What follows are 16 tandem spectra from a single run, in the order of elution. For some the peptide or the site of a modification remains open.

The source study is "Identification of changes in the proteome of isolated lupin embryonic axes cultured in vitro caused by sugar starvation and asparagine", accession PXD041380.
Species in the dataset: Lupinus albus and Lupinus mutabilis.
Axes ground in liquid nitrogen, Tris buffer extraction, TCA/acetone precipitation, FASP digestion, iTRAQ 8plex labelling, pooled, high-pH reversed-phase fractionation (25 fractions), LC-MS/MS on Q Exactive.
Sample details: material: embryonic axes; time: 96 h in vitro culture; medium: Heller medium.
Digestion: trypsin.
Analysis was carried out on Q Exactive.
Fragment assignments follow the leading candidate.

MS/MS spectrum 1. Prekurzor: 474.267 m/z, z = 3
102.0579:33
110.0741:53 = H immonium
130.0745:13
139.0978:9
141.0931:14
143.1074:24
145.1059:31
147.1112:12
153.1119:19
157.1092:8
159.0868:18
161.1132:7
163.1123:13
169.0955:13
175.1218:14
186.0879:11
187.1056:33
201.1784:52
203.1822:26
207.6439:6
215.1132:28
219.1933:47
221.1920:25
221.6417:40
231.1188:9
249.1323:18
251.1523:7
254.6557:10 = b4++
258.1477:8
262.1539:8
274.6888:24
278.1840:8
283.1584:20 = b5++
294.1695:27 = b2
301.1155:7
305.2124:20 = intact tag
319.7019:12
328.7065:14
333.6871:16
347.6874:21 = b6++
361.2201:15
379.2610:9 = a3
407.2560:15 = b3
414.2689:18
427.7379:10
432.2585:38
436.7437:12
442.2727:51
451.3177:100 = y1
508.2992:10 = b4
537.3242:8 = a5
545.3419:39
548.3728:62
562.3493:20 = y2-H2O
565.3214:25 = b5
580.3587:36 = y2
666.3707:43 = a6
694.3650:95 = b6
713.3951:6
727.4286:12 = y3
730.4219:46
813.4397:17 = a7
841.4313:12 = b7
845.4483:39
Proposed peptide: RHLTGEFEK[+304.2054]
Probability: 0.99
Modified residues: an iTRAQ 8-plex tag on K9 | Formula: C56[13C]7H101N18[15N]O18 | Order not fixed by the main ion series: R1-H2

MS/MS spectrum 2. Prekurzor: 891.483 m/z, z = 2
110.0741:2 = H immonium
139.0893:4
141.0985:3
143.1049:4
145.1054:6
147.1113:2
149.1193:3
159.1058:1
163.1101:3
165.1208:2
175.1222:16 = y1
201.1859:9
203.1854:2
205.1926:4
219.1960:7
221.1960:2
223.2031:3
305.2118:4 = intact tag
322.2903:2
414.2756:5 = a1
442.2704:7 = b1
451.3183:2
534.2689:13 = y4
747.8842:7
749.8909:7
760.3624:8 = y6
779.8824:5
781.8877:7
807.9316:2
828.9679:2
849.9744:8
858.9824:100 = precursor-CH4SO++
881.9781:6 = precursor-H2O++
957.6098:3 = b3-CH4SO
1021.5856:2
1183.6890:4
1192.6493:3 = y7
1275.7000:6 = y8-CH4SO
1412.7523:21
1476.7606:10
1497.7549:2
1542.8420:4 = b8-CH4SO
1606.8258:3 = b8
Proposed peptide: [+304.2054]-HM[+15.9949]K[+304.2054]PEPFDR via the M+1 peak
Probability: 0.99
Modified residues: an iTRAQ 8-plex tag on the N-terminus, oxidation on M2 and an iTRAQ 8-plex tag on K3 | Formula: C65[13C]14H125N21[15N]2O21S | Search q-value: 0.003 | Order not fixed by the main ion series: P4-E5, P6-D8

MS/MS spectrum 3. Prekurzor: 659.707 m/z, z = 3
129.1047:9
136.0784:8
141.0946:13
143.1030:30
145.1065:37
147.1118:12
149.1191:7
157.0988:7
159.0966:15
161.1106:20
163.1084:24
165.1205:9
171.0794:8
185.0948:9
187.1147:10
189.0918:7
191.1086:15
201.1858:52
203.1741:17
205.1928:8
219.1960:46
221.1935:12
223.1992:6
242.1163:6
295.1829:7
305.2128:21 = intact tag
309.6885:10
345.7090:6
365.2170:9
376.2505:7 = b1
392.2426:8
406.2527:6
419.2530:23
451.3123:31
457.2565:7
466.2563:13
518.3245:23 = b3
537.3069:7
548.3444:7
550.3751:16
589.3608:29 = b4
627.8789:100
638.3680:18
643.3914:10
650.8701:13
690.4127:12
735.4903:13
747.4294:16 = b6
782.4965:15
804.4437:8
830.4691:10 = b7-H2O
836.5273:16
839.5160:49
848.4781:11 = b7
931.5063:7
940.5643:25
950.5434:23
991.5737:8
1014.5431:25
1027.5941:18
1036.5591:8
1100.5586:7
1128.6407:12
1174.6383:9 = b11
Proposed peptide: [+304.2054]-AAAAASTGPATPPASK[+304.2054]
Probability: 0.75
Competing matches: another sequence or form (confidence 0.25)

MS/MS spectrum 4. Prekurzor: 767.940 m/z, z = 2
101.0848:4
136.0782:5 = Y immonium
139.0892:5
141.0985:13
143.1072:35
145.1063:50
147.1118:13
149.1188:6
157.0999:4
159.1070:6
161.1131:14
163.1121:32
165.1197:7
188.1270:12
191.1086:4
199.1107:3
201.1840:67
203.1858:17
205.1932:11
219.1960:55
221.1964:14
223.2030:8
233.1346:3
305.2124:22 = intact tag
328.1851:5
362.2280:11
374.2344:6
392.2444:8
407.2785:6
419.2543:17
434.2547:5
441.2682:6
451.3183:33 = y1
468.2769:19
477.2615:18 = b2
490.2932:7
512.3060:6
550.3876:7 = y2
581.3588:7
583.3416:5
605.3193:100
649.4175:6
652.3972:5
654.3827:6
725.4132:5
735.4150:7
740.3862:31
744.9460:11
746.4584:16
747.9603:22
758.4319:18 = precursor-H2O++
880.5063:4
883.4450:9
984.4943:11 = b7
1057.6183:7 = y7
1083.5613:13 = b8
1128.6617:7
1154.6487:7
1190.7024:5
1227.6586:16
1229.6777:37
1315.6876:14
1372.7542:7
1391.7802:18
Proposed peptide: [+304.2054]-GDYTTAAVK[+304.2054] via the M+1 peak
Probability: 0.55
Competing matches: another sequence or form (confidence 0.45)

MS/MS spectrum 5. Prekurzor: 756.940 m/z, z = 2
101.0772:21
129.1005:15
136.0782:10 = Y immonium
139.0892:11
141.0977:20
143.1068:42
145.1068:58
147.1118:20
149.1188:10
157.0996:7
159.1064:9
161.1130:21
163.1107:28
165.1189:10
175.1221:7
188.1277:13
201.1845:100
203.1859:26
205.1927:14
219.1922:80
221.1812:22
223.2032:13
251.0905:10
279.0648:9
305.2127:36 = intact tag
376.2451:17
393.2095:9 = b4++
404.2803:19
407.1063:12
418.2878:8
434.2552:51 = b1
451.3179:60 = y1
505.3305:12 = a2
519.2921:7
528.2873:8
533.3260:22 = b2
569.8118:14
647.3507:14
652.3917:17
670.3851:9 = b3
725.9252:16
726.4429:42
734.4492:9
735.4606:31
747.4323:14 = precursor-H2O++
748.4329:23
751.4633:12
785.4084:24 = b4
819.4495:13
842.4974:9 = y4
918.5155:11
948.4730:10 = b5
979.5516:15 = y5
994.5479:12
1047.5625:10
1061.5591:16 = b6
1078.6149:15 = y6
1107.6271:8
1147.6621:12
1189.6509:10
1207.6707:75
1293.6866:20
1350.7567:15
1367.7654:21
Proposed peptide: [+304.2054]-EVHDYLK[+304.2054] via the M+1 peak
Probability: 0.98
Modified residues: an iTRAQ 8-plex tag on the N-terminus and an iTRAQ 8-plex tag on K7 | Formula: C55[13C]14H110N16[15N]2O19 | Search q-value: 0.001 | Order not fixed by the main ion series: none

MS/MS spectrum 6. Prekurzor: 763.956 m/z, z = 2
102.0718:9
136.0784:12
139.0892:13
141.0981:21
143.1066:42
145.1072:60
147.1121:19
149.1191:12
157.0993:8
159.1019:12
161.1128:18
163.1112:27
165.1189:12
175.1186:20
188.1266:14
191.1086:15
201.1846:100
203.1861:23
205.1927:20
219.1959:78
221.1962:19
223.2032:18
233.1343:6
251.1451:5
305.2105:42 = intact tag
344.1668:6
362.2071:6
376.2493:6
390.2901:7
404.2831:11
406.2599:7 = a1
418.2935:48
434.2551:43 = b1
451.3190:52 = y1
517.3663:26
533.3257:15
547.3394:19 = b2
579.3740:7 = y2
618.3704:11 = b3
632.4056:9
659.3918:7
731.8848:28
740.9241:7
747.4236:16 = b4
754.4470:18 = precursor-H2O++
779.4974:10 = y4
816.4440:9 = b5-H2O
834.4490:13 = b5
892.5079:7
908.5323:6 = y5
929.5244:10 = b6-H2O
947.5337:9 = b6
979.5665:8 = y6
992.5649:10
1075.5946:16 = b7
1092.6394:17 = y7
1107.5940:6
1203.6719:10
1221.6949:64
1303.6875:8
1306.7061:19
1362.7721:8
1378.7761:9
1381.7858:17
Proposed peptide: [+304.2054]-ELAESIQK[+304.2054] via the M+1 peak
Probability: 0.99
Modified residues: an iTRAQ 8-plex tag on the N-terminus and an iTRAQ 8-plex tag on K8 | Formula: C53[13C]14H116N16[15N]2O21 | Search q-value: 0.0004 | Order not fixed by the main ion series: none

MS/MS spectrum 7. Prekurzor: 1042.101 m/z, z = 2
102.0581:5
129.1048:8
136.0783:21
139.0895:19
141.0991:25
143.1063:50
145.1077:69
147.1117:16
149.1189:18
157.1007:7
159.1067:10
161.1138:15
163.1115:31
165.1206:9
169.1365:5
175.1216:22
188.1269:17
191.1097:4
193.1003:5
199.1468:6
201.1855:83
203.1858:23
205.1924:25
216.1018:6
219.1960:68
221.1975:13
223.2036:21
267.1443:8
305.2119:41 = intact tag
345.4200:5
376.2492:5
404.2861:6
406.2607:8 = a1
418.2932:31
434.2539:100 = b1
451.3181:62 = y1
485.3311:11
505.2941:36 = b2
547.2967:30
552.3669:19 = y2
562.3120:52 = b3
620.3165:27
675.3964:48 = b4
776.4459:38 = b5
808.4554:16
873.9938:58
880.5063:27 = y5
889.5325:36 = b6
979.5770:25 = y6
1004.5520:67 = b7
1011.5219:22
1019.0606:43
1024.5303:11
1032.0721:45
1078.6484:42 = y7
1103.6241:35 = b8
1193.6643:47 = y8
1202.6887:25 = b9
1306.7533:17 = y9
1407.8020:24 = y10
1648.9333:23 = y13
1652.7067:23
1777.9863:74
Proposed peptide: [+304.2054]-EAGITLN[+0.9840]VVAEQTK[+304.2054] via the M+1 peak
Probability: 0.90
Modified residues: an iTRAQ 8-plex tag on the N-terminus, deamidation on N7 and an iTRAQ 8-plex tag on K14 | Formula: C77[13C]14H156N22[15N]2O30 | Order not fixed by the main ion series: A10-Q12

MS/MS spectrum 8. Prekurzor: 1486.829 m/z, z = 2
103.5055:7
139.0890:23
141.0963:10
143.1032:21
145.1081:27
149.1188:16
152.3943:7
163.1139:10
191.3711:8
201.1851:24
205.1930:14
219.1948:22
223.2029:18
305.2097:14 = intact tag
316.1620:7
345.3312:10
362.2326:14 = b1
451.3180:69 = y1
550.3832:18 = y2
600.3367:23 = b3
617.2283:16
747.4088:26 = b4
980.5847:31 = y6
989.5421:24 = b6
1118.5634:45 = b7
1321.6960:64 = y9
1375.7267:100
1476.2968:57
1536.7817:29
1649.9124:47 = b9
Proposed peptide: [+304.2054]-GTHFEIEVK[+304.2054]PEDTISEVK[+304.2054] via the M+2 peak
Probability: 0.99
Modified residues: an iTRAQ 8-plex tag on the N-terminus, an iTRAQ 8-plex tag on K9 and an iTRAQ 8-plex tag on K18 | Formula: C112[13C]21H216N31[15N]3O41 | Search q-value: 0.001 | Order not fixed by the main ion series: T2-H3, E5-I6, V8-K9, P10-D12, T13-E16

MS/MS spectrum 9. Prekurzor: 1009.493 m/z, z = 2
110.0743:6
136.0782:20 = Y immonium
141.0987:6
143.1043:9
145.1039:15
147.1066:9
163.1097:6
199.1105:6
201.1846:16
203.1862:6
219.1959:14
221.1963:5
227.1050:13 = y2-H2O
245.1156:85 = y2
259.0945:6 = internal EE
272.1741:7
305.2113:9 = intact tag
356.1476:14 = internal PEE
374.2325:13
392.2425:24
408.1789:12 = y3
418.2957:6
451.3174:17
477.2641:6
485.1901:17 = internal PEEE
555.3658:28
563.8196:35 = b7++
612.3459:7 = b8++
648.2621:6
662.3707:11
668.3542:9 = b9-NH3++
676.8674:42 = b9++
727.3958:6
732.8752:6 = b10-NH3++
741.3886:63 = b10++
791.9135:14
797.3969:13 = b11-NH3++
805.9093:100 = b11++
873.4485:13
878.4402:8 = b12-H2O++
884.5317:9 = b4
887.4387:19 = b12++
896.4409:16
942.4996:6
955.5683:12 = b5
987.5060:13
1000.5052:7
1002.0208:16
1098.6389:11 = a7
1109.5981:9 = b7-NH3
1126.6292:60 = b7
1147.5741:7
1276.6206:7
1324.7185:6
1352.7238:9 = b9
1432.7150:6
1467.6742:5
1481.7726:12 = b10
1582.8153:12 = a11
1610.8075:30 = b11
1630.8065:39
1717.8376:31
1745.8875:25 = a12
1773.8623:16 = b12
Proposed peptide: [+304.2054]-RFYLAGNPEEEYPE
Probability: 0.99
Modified residues: an iTRAQ 8-plex tag on the N-terminus | Formula: C85[13C]7H132N21[15N]O29 | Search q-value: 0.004 | Order not fixed by the main ion series: R1-L4, G6-N7, P13-E14

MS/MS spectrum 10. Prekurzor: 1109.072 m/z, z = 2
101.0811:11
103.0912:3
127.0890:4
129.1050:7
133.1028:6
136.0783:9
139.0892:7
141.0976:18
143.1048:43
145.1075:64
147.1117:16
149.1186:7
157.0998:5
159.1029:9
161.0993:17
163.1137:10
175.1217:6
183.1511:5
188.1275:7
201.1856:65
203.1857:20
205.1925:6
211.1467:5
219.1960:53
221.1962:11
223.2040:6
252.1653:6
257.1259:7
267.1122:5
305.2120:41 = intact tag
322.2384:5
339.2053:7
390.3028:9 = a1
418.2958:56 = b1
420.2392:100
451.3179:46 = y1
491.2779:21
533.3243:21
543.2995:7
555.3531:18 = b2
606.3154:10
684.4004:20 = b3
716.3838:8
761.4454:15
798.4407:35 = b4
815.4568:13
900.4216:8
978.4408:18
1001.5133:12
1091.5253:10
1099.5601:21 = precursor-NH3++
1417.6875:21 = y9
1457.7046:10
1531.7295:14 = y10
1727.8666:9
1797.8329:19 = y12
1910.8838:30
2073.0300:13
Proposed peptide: [+304.2054]-IHENPEMGFEEFK[+304.2054] via the M+2 peak
Probability: 0.70
Competing matches: another sequence or form (confidence 0.30)

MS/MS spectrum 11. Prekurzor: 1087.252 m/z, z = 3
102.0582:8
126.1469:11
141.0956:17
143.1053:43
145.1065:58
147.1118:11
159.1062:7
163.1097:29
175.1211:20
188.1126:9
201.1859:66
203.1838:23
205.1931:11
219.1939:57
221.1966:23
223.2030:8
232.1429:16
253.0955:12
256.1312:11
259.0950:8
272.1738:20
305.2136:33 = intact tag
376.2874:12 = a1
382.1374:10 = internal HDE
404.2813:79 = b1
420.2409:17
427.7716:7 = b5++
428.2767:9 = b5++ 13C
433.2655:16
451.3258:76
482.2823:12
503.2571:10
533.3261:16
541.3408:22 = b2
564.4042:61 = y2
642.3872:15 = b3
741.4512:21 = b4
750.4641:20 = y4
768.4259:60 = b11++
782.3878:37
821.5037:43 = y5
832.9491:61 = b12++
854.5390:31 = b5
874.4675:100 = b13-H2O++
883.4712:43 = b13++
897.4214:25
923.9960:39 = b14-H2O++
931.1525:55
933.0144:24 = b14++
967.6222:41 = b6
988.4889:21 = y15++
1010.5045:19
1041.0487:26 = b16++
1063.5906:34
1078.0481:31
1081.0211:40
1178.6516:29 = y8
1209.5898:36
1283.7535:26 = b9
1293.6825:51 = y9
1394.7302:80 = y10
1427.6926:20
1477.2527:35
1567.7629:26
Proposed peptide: [+304.2054]-VHTVLISTQHDETVTN[+0.9840]DEIAADLK[+304.2054] via the M+1 peak
Probability: 0.90
Modified residues: an iTRAQ 8-plex tag on the N-terminus, deamidation on N16 and an iTRAQ 8-plex tag on K24 | Formula: C127[13C]14H232N36[15N]2O49 | Order not fixed by the main ion series: S7-Q9, H10-D11, D17-I19, A21-D22, L23-K24

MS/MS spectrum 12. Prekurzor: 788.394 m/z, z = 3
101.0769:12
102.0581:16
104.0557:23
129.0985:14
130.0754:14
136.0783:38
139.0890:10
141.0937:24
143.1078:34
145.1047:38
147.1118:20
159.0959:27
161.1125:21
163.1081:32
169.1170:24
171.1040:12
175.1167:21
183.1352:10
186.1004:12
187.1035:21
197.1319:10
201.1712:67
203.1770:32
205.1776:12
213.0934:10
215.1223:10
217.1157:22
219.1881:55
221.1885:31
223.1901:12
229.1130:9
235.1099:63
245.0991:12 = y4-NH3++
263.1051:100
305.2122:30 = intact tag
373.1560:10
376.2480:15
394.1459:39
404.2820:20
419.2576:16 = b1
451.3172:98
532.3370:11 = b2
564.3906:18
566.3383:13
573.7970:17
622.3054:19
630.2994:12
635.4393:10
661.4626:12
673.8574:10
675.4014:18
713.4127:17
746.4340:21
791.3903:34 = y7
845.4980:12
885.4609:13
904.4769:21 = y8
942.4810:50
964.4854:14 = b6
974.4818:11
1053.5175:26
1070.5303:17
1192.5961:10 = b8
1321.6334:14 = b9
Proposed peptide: [+304.2054]-NLSTDEIDEHLTAISERD via the M+1 peak
Probability: 0.80
Competing matches: another sequence or form (confidence 0.20)

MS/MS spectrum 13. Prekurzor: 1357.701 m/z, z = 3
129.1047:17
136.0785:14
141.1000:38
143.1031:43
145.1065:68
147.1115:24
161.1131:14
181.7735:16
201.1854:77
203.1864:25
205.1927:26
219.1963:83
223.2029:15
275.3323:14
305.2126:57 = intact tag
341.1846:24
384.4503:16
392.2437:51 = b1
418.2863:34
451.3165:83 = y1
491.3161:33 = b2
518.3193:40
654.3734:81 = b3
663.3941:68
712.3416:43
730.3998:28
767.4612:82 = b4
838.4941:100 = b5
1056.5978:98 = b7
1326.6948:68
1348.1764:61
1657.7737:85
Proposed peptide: [+304.2054]-SVYLAFAPDEEIGGHDGAEK[+304.2054]FAESEVFDK[+304.2054] via the M+1 peak
Probability: 0.90
Modified residues: an iTRAQ 8-plex tag on the N-terminus, an iTRAQ 8-plex tag on K20 and an iTRAQ 8-plex tag on K29 | Formula: C163[13C]21H277N42[15N]3O58 | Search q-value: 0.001 | Order not fixed by the main ion series: F6-A7, P8-D28

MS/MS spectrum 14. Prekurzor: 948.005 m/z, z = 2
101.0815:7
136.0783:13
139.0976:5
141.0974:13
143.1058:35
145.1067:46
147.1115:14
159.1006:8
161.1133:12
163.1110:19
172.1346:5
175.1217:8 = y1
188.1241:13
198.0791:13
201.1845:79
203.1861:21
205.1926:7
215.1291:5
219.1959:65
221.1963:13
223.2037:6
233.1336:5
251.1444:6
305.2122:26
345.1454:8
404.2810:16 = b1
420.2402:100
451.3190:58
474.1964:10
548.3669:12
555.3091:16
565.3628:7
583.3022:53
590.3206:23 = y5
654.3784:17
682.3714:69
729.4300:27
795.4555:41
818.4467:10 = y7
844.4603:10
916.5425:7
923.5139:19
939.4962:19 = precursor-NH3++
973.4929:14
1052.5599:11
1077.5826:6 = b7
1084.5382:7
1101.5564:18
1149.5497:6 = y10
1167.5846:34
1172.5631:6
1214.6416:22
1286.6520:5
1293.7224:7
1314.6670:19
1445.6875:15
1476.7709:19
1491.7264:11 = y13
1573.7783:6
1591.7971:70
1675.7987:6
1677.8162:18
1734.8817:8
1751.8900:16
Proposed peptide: [+304.2054]-VTQLESDLN[+0.9840]QSSLR
Probability: 0.35
Competing matches: another sequence or form (confidence 0.65)

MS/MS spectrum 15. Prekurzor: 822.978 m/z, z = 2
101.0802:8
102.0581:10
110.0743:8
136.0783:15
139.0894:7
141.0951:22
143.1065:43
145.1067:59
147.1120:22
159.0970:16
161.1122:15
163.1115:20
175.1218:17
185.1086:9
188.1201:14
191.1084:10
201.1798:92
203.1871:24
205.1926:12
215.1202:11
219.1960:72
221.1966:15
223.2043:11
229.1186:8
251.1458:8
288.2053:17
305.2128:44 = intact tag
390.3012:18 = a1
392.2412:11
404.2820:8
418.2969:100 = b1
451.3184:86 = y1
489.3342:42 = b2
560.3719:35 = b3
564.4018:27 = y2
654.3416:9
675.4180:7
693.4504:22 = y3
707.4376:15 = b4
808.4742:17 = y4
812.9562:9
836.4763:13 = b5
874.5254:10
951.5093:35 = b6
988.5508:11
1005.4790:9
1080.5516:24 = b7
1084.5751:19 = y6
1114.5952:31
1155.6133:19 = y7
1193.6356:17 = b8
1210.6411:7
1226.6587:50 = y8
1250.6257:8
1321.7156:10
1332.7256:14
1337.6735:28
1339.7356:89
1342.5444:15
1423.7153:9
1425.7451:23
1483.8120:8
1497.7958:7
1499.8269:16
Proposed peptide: [+304.2054]-IAAFEDELK[+304.2054] via the M+1 peak
Probability: 0.99
Modified residues: an iTRAQ 8-plex tag on the N-terminus and an iTRAQ 8-plex tag on K9 | Formula: C61[13C]14H122N16[15N]2O22 | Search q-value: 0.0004 | Order not fixed by the main ion series: none

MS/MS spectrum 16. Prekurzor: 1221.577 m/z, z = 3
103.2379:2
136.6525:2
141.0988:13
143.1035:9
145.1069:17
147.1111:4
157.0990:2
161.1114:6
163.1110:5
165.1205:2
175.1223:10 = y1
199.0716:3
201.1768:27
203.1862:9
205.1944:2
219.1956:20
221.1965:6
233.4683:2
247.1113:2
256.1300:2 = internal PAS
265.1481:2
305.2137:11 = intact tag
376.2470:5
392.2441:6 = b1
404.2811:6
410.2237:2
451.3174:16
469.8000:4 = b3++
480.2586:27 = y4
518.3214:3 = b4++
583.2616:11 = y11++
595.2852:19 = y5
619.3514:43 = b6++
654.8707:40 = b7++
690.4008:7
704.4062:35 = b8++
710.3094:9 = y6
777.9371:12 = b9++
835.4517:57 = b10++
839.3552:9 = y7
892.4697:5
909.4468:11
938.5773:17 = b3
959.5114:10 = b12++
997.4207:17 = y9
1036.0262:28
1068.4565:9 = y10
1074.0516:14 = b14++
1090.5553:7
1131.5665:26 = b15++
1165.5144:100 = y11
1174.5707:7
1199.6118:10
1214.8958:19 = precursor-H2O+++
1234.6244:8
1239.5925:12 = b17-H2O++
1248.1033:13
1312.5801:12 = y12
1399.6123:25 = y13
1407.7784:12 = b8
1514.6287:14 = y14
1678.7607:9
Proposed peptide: [+304.2054]-SK[+304.2054]NPSDAVFDFTNDDSFPASAEDDASFR via the M+2 peak
Probability: 0.98
Modified residues: an iTRAQ 8-plex tag on the N-terminus and an iTRAQ 8-plex tag on K2 | Formula: C145[13C]14H234N40[15N]2O57 | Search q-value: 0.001 | Order not fixed by the main ion series: K2-N3, S5-D6, F11-T12, N13-D14, S20-A21, A25-F27